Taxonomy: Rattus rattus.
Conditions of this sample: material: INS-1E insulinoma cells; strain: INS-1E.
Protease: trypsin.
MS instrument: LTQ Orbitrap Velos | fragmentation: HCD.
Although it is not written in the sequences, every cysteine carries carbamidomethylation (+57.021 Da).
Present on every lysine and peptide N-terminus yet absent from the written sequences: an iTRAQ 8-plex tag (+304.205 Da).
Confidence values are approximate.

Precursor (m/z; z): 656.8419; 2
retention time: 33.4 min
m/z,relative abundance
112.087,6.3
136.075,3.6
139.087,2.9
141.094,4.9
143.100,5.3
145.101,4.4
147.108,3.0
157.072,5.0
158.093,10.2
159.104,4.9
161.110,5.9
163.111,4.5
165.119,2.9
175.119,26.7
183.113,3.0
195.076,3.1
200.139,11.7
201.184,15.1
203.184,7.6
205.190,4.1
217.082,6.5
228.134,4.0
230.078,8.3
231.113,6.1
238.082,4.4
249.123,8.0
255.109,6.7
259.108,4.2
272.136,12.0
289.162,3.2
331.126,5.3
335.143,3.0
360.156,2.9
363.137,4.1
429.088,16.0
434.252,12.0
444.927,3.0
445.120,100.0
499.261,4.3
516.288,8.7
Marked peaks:
175.119: y1 +R
289.162: y2 +N
516.288: y4 +NI
434.252: b1 +E
158.093: y1-NH3
272.136: y2-NH3
499.261: y4-NH3
331.126: int. TDN
112.087: imm R-NH3
Best hit: EFTDNINR
Probability correct: 0.99
Close rivals: n/a
Modifications: only the fixed ones
Formula: C49[13C]7H89N16[15N]O19
Error: -2.5 ppm
Share of listed intensity explained: 25%
Observed mass: 1311.669 Da
Residues whose order the peaks leave open: F2-D4, N5-I6